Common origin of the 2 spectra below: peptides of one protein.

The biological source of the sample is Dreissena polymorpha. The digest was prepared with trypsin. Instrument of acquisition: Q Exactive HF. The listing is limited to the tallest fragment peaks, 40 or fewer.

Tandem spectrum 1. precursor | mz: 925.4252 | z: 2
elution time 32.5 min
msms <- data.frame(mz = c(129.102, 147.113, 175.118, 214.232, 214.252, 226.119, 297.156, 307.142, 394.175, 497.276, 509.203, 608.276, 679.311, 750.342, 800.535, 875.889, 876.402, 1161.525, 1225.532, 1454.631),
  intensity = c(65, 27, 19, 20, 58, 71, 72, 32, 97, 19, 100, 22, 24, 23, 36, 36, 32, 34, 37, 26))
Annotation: y1 +K 147.113, y2 +C[Carbamidomethyl] 307.142, y3 +S 394.175, y4 +D 509.203, y5 +V 608.276, y6 +A 679.311, y7 +A 750.342, y11 1225.532, y13 +TQ 1454.631, y16++ +PQA 875.889, b5 497.276, y1-H2O 129.102, y11-CH4SO 1161.525, internal PQ 226.119, internal PQA 297.156
Putative IDs:
- VPQATQAEM[Oxidation]QAAVDSC[Carbamidomethyl]K - 0.99

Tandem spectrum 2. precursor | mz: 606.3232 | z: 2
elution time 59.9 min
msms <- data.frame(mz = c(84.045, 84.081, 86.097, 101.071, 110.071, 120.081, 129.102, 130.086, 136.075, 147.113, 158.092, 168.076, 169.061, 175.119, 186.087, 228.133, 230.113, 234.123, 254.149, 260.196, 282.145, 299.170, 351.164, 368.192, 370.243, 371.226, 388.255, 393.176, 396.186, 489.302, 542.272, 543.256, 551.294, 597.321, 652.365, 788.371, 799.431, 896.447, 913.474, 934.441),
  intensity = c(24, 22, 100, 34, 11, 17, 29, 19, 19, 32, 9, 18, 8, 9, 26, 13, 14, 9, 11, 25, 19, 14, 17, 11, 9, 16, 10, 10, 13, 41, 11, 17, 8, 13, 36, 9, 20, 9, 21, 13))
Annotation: y1 +K 147.113, y2 +L 260.196, y3 +Q 388.255, y4 +T 489.302, y5 +Y 652.365, y6 +F 799.431, y7 +N 913.474, b2 +QG 186.087, b3 +L 299.170, y1-H2O 129.102, y1-NH3 130.086, y3-H2O 370.243, y3-NH3 371.226, y7-NH3 896.447, b2-H2O 168.076, b2-NH3 169.061, b3-NH3 282.145, b4-NH3 396.186, b5-H2O 542.272, b5-NH3 543.256, b8-H2O 934.441, a1 101.071, a2 158.092, precursor-H2O++ 597.321, internal LN 228.133, internal TQ 230.113, internal YTQ 393.176, immonium Q-NH3 84.045, immonium K-NH3 84.081, immonium L/I 86.097, immonium F 120.081, immonium Y 136.075
Putative IDs:
- QGLNFYTQLK - 0.99

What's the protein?
methylmalonate-semialdehyde dehydrogenase (CoA acylating) (DPMN_094828, A0A9D4L5R8).

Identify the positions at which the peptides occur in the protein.
VPQATQAEMQAAVDSCK (59-75), QGLNFYTQLK (489-498).

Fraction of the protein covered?
The protein has 522 residues and they cover 27 of them (5%).